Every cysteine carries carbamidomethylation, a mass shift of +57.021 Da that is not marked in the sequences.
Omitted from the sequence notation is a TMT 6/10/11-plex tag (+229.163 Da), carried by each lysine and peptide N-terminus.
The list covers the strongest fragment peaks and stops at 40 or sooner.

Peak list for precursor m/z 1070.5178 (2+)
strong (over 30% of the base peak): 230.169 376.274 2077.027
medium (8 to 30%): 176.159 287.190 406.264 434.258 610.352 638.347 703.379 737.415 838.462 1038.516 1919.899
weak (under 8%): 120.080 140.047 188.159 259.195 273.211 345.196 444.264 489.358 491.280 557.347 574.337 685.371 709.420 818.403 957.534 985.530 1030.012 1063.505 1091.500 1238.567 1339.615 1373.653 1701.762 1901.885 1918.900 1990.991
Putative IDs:
- GFGFVTFGSEDEM[+15.9949]DK (confidence 99%)
Chemical formula: C90[13C]8H144N18[15N]2O31S | Precursor mass error: -1.2 ppm | Cleavages seen: 9 of 14 | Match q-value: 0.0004 | From protein: RRM domain-containing protein (NEMVEDRAFT_v1g246169, A7SMA3) | Position in protein: 153-167 | Protein's organism: Nematostella vectensis | Order not shown by the fragments: G8-D11, E12-D14
Labelled peaks: 376.27 = y1+; 287.19 = b1+; 434.26 = b2+; 491.28 = b3+; 638.35 = b4+; 737.42 = b5+; 838.46 = b6+; 985.53 = b7+; 1373.65 = b11+; 574.34 = y3-CH4SO+; 703.38 = y4-CH4SO+; 818.40 = y5-CH4SO+; 1091.50 = y8-CH4SO+; 1238.57 = y9-CH4SO+; 1339.62 = y10-CH4SO+; 259.20 = a1+; 406.26 = a2+; 610.35 = a4+; 709.42 = a5+; 957.53 = a7+; 1038.52 = parent-CH4SO++; 120.08 = imm(F); 230.17 = cleaved tag

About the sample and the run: Sample source (organism): Nematostella vectensis. Experimental condition: material: decellularized mesoglea (extracellular matrix). For digestion, trypsin was used. Measurements were performed with Q Exactive as the instrument.